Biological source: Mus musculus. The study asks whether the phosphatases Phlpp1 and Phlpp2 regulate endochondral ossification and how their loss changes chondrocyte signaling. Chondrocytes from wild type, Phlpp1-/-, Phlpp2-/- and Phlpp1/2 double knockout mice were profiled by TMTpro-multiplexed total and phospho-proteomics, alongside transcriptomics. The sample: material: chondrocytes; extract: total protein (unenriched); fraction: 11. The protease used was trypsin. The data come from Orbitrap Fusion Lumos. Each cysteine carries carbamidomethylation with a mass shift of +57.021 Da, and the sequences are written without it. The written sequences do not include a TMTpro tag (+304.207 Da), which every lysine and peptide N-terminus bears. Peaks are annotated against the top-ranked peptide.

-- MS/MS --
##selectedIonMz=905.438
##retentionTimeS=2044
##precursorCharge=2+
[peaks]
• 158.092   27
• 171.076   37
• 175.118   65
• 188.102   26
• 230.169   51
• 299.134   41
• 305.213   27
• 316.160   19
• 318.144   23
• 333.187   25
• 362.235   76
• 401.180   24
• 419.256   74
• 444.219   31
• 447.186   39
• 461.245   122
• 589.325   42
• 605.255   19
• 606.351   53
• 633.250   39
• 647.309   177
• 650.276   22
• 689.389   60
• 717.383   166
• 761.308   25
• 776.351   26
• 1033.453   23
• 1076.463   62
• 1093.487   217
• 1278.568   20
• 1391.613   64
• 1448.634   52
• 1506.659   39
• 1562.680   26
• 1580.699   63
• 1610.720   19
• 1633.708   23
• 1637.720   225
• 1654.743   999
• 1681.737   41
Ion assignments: 175.118 y1+; 333.187 y3+; 461.245 y4+; 647.309 y6+; 776.351 y7+; 1093.487 y10+; 1278.568 y12+; 1391.613 y13+; 1448.634 y14+; 362.235 b1+; 419.256 b2+; 589.325 b4+; 717.383 b5+; 158.092 y1-NH3+; 316.160 y3-NH3+; 444.219 y4-NH3+; 1076.463 y10-NH3+; 689.389 a5+; 299.134 internal-P[Oxidation]GQ; 318.144 internal-P[Oxidation]GF; 447.186 internal-P[Oxidation]GFE; 633.250 internal-P[Oxidation]GFEGE; 305.213 tag ion
ID: GGP[Oxidation]GQP[Oxidation]GFEGEQGTR
Certainty: 0.75
Other contenders: none of these [0.25]